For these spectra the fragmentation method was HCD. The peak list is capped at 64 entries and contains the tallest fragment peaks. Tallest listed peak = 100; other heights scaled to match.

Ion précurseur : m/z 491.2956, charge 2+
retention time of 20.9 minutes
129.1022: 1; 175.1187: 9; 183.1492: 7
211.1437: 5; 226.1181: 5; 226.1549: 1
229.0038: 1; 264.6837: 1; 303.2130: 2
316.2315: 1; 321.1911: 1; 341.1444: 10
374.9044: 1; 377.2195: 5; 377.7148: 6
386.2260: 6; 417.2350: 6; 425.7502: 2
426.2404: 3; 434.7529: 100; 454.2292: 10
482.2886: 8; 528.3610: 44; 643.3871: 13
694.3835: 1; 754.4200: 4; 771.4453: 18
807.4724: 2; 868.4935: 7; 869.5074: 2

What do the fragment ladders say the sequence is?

Given a precursor m/z of 491.2956 and a charge of 2+, the neutral mass equals 980.577 Da.

y ladder (C-terminus first), start = water + proton (19.018):
y1 175.1187: +156.1009 = R
y2 303.2130: +128.0943 = K
y4 528.3610: +225.1480 = a gap that fits K + P (order open)
y5 643.3871: +115.0261 = D
y6 771.4453: +128.0582 = Q
y7 868.4935: +97.0482 = P
Last y -> MH+ (whole peptide): 113.09 = L/I

b series, N-terminal residue first, counted from a proton (1.007):
b2 211.1437: +210.1364 = a gap that fits L/I + P (order open)
b4 454.2292: +243.0855 = a gap that fits D + Q, or E + N, or G + W (order open)
b? 807.4724: +353.2432 = an open gap
Remainder from the last b ion to MH+ minus water: 156.10 = R

That gives LPQD[225.1480 Da]KR; these steps do not settle the rest. Read L as L or I.

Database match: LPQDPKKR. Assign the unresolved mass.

Gap 225.1480 -> PK (225.148)
Whole peptide: calculated 980.577 Da, measured 980.577.

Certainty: confident
Identified fragments: 434.7529 [y7++]; 528.3610 [y4]; 771.4453 [y6]; 643.3871 [y5]; 454.2292 [b4]; 341.1444 [int PQD]; 175.1187 [y1]; 482.2886 [precursor-H2O++]; 868.4935 [y7]; 183.1492 [a2]; 386.2260 [y6++]; 377.7148 [y6-NH3++]; 211.1437 [b2]; 377.2195 [y6-H2O++]; 226.1181 [int PQ]; 754.4200 [y6-NH3]; 426.2404 [y7-NH3++]; 425.7502 [y7-H2O++]; 807.4724 [b7]; 303.2130 [y2]; 264.6837 [y4++]; 694.3835 [int PQDPKK]; 226.1549 [int PK]; 321.1911 [b3-H2O]